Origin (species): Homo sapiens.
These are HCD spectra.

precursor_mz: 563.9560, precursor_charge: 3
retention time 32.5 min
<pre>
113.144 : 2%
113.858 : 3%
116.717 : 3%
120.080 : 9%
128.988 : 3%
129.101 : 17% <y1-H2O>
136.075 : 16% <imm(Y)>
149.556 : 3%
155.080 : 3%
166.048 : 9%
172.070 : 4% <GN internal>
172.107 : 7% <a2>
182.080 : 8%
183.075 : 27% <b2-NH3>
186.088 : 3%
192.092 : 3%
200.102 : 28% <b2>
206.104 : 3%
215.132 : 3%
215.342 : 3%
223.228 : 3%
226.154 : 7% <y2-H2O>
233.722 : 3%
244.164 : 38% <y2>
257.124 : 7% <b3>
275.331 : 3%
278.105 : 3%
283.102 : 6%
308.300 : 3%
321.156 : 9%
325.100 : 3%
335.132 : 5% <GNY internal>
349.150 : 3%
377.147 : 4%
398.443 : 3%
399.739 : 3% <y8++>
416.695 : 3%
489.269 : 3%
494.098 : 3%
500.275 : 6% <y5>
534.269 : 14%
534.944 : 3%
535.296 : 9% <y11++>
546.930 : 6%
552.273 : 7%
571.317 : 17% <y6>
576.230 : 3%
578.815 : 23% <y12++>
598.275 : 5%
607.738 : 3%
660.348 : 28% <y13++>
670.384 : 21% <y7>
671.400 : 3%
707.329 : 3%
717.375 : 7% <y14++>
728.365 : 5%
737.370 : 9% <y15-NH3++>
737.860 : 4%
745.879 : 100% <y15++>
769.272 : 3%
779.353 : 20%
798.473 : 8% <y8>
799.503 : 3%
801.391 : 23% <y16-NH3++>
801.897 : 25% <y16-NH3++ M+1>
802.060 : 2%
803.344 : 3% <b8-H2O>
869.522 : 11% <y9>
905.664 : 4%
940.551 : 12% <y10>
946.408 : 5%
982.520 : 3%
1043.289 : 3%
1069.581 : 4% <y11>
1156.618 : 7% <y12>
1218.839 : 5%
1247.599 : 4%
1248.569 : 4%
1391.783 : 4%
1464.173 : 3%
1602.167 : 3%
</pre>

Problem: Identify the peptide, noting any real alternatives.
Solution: AQGNYSEAAKVAANAPK - 0.99

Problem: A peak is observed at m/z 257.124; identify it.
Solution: m/z 257.124 represents b3, namely the first 3 residues (AQG), charge 1+.

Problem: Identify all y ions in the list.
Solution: y2, y5, y6, y7, y8, y9, y10, y11, y12, y13, y14 and y15.

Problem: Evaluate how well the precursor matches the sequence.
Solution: Theoretical m/z 563.9567; mass error -1.2 ppm.